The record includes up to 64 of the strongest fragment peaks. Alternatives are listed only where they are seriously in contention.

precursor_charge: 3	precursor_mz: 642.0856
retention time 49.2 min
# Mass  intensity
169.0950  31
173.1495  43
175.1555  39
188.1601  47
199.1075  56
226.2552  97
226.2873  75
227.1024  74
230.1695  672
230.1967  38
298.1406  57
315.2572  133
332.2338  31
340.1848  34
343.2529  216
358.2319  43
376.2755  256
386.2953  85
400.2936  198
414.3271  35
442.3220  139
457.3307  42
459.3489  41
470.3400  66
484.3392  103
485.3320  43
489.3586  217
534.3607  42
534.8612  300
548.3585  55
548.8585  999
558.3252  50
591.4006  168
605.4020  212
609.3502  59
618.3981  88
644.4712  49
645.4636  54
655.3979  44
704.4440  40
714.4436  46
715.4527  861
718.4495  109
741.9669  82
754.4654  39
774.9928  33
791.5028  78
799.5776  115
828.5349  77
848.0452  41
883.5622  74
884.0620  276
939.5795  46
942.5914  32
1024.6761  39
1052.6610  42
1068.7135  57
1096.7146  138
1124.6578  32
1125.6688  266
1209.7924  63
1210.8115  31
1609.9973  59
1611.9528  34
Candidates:
1. [TMT6plex]-IVK[TMT6plex]PAEIPELK[TMT6plex] (prob. 0.99)
PTMs: a TMT 6/10/11-plex tag on the N-terminus, a TMT 6/10/11-plex tag on K3 and a TMT 6/10/11-plex tag on K11
Molecular formula: C82[13C]12H161N16[15N]3O22
Bond coverage: 9 of 10
From protein: Kanadaptin (SLC4A1AP, Q9BWU0)
Protein positions: 523-533
Organism: Homo sapiens
Order taken from the database: P4-A5
Annotated peaks: internal PA 169.0950, internal PE-CO 199.1075, internal PE 227.1024, cleaved tag 230.1695, internal PAE 298.1406, a1 315.2572, internal EIP 340.1848, b1 343.2529, y4++ 358.2319, y1 376.2755, b3++ 400.2936, a2 414.3271, b2 442.3220, internal VK[TMT6plex] 457.3307, b5++ 484.3392, y2 489.3586, b6++ 548.8585, b7++ 605.4020, y3 618.3981, internal K[TMT6plex]PAE 655.3979, y4 715.4527, b9++ 718.4495, y9++ 741.9669, b10++ 774.9928, y10++ 791.5028, b3 799.5776, y5 828.5349, y6-H2O 939.5795, a6 1068.7135, b6 1096.7146, y8 1125.6688, b7 1209.7924

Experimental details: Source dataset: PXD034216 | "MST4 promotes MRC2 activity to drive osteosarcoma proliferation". The sample was obtained from Homo sapiens. Sample details: strain: SaOS-2; material: osteosarcoma cells; tmt mix: MST4 overexpression and empty vector control, three replicates each. For digestion, trypsin was used. The instrument in this experiment was Orbitrap Fusion; ions were fragmented by HCD.